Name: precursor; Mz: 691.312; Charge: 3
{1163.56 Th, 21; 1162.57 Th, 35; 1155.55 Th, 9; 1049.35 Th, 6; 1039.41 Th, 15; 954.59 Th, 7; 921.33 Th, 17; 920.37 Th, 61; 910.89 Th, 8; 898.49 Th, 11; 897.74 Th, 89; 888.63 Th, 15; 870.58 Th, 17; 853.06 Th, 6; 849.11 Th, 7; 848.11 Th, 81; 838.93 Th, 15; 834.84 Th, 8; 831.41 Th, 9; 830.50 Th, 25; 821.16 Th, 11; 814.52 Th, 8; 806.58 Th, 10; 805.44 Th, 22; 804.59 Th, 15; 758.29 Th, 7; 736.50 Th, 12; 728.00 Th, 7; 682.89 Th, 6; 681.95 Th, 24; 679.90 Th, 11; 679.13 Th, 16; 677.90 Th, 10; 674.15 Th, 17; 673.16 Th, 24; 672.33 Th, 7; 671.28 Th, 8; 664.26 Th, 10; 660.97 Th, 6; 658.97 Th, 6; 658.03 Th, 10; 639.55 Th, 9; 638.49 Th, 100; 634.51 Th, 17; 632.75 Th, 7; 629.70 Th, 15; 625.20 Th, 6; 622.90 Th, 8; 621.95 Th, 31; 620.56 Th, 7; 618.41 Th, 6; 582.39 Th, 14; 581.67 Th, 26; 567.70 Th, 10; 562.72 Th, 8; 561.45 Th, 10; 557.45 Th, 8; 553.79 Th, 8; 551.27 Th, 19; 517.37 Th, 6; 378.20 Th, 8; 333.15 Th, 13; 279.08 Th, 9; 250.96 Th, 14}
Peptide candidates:
- N(deam)YVSDKEDSLDDEEVVSK (95%)
Modifications: deamidation on N1 | Molecular formula: C86H134N20O39 | Calculated mass: 2070.9117 Da | Backbone bonds with an ion: 10 of 17 | Neutral mass: 2070.914 Da
Ion assignments:
333.15  y3
561.45  y5
805.44  y7
920.37  y8
517.37  y9²⁺
618.41  y11²⁺
804.59  y14²⁺
848.11  y15²⁺
897.74  y16²⁺
279.08  b2
378.20  b3
1039.41  b9
634.51  b11²⁺
821.16  b14²⁺
870.58  b15²⁺
888.63  y16-H2O²⁺
567.70  b10-H2O²⁺
910.89  b16-H2O²⁺
954.59  b17-H2O²⁺
250.96  a2
806.58  y7 isotope
921.33  y8 isotope

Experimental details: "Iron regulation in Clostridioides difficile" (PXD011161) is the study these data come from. The sample analysed here came from Clostridioides difficile 050-P50-2011. Sample details: material: cells (cytoplasmic proteome); genotype: wild type; treatment: low iron; dose: 0.2 µM iron; time: exponential growth phase; medium: Clostridium difficile minimal medium (CDMM). Digested with trypsin. Which instrument and fragmentation? LTQ Orbitrap Elite and CID. MS2 resolution: low (0.5 m/z tolerance).